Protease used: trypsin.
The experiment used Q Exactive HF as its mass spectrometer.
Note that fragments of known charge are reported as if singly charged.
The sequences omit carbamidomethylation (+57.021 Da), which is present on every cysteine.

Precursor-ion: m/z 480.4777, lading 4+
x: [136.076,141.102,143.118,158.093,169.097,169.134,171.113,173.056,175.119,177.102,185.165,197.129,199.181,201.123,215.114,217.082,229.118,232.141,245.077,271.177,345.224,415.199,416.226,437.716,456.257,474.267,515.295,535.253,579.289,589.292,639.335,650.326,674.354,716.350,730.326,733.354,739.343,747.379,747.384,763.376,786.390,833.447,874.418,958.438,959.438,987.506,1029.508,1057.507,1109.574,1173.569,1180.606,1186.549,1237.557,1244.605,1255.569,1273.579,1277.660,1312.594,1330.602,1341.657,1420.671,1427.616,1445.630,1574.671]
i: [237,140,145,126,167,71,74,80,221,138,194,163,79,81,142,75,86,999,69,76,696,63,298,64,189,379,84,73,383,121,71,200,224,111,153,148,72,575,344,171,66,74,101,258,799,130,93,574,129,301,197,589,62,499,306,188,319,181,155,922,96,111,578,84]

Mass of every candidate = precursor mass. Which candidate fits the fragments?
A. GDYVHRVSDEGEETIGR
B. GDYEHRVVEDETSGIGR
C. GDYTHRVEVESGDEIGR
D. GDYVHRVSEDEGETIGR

Choice C, GDYTHRVEVESGDEIGR.

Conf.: 0.99
Identified fragments: 136.076 -> imm(Y) | 143.118 -> int IG-CO | 158.093 -> y1-NH3 | 171.113 -> int IG | 173.056 -> b2 | 175.119 -> y1 | 201.123 -> int VE-CO | 215.114 -> y2-NH3 | 217.082 -> int ES | 229.118 -> int VE | 232.141 -> y2 | 245.077 -> int DE | 345.224 -> y3 | 415.199 -> b7^2 | 456.257 -> y4-H2O | 474.267 -> y4 | 589.292 -> y5 | 730.326 -> b6 | 733.354 -> y7 | 958.438 -> b8 | 1029.508 -> a9 | 1057.507 -> b9 | 1186.549 -> b10 | 1255.569 -> b11-H2O | 1273.579 -> b11 | 1312.594 -> b12-H2O | 1330.602 -> b12 | 1427.616 -> b13-H2O | 1445.630 -> b13 | 1574.671 -> b14